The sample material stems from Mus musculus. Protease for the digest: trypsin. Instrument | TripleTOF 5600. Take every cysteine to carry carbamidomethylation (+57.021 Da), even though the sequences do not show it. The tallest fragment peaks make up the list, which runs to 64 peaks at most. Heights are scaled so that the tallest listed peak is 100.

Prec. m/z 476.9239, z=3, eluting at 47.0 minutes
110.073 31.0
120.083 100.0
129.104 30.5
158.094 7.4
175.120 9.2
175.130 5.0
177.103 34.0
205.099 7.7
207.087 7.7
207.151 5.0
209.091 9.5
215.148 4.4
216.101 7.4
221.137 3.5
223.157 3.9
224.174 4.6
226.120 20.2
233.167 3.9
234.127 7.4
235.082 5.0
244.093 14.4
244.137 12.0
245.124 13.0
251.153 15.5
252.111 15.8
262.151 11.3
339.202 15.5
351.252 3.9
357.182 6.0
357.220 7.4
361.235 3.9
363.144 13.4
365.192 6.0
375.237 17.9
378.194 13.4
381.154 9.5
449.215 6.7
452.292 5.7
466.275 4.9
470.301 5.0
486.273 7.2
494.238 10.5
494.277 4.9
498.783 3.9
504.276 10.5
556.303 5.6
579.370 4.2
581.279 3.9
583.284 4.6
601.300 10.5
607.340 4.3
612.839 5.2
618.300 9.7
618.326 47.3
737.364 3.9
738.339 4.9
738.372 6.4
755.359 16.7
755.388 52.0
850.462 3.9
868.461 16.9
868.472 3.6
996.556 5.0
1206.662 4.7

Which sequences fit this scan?
GFLDKLHNEISR
Reliability: almost certain

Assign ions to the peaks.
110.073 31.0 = imm(H)
120.083 100.0 = imm(F)
129.104 30.5 = ?
158.094 7.4 = y1-17
175.120 9.2 = y1
175.130 5.0 = ?
177.103 34.0 = a2
205.099 7.7 = b2
207.087 7.7 = ?
207.151 5.0 = ?
209.091 9.5 = ?
215.148 4.4 = ?
216.101 7.4 = ?
221.137 3.5 = ?
223.157 3.9 = internal LH-28
224.174 4.6 = ?
226.120 20.2 = ?
233.167 3.9 = ?
234.127 7.4 = ?
235.082 5.0 = ?
244.093 14.4 = internal NE
244.137 12.0 = y2-18
245.124 13.0 = y2-17
251.153 15.5 = internal LH
252.111 15.8 = internal HN
262.151 11.3 = y2
339.202 15.5 = ?
351.252 3.9 = ?
357.182 6.0 = ?
357.220 7.4 = y3-18
361.235 3.9 = ?
363.144 13.4 = internal HNE-18
365.192 6.0 = internal LHN
375.237 17.9 = y3
378.194 13.4 = y6^2+
381.154 9.5 = internal HNE
449.215 6.7 = ?
452.292 5.7 = ?
466.275 4.9 = ?
470.301 5.0 = internal LDKL
486.273 7.2 = y4-18
494.238 10.5 = internal LHNE
494.277 4.9 = internal DKLH
498.783 3.9 = y8^2+
504.276 10.5 = y4
556.303 5.6 = y9^2+
579.370 4.2 = ?
581.279 3.9 = ?
583.284 4.6 = ?
601.300 10.5 = y5-17
607.340 4.3 = ?
612.839 5.2 = y10^2+
618.300 9.7 = ?
618.326 47.3 = y5
737.364 3.9 = y6-18
738.339 4.9 = y6-17
738.372 6.4 = ?
755.359 16.7 = ?
755.388 52.0 = y6
850.462 3.9 = y7-18
868.461 16.9 = y7
868.472 3.6 = ?
996.556 5.0 = y8
1206.662 4.7 = y10-18

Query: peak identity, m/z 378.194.
At m/z 378.194 the ion is y6^2+, which denotes the last 6 residues (HNEISR), charge 2+.

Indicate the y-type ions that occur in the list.
y1, y2, y3, y4, y5, y6, y7, y8, y9 and y10.

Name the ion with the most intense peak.
At m/z 120.083: imm(F), corresponding to the immonium ion of phenylalanine.

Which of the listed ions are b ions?
b2.